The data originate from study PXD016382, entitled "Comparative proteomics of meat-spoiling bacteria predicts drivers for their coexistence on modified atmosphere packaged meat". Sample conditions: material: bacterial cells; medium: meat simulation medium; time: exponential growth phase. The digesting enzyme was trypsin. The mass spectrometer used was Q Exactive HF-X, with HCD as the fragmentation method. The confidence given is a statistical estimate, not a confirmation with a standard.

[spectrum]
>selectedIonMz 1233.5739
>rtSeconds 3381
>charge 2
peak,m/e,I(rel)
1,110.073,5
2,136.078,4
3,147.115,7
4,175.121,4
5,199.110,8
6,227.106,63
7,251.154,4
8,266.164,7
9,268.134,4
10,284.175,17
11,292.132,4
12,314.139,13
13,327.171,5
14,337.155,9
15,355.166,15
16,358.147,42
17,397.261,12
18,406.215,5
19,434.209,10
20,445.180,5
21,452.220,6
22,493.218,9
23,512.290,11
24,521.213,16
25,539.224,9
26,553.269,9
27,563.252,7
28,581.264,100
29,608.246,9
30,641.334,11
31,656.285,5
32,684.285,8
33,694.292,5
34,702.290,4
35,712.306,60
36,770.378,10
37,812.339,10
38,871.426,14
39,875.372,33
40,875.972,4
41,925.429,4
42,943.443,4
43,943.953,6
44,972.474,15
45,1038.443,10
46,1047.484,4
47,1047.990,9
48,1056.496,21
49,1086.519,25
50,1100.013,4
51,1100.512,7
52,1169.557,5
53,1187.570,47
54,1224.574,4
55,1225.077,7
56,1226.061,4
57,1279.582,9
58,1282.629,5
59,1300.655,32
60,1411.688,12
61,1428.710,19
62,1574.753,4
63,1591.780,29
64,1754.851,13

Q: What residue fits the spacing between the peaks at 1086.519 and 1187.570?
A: Gap 101.051: threonine (T), residue mass 101.048.

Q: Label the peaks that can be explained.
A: {"imm H": 110.07, "imm Y": 136.08, "y(1)": 147.12, "int PE-CO": 199.11, "int PE": 227.11, "int LH": 251.15, "y(2)-H2O": 266.16, "b(3)": 268.13, "y(2)": 284.18, "int YQ": 292.13, "int SPE": 314.14, "a(4)": 327.17, "b(4)-H2O": 337.16, "b(4)": 355.17, "int PEM": 358.15, "y(3)": 397.26, "b(5)-H2O": 434.21, "int SPEM": 445.18, "b(5)": 452.22, "y(4)": 512.29, "int PEMY": 521.21, "a(6)": 553.27, "b(6)-H2O": 563.25, "b(6)": 581.26, "y(5)": 641.33, "b(7)-H2O": 694.29, "b(7)": 712.31, "y(6)": 770.38, "int PEMYYQ": 812.34, "y(7)": 871.43, "b(8)": 875.37, "y(15) 2+": 943.44, "y(15) 2+ M+1": 943.95, "y(8)": 972.47, "b(9)": 1038.44, "y(17)-H2O 2+": 1047.48, "y(17)-NH3 2+": 1047.99, "y(17) 2+": 1056.50, "y(9)": 1086.52, "y(18) 2+": 1100.01, "y(18) 2+ M+1": 1100.51, "y(10)-H2O": 1169.56, "y(10)": 1187.57, "parent-H2O 2+": 1224.57, "parent-H2O 2+ M+1": 1225.08, "b(11)": 1279.58, "y(11)": 1300.66, "y(12)-NH3": 1411.69, "y(12)": 1428.71, "y(13)-NH3": 1574.75, "y(13)": 1591.78, "y(14)": 1754.85}

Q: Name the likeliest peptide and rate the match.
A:
* [-17.0265]-QGVSPEMYYQLTNTTEEDLHK | confident, 99%

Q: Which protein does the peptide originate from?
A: Trigger factor (tig, A0AAW9JRS1, Carnobacterium maltaromaticum), residues 327 to 347.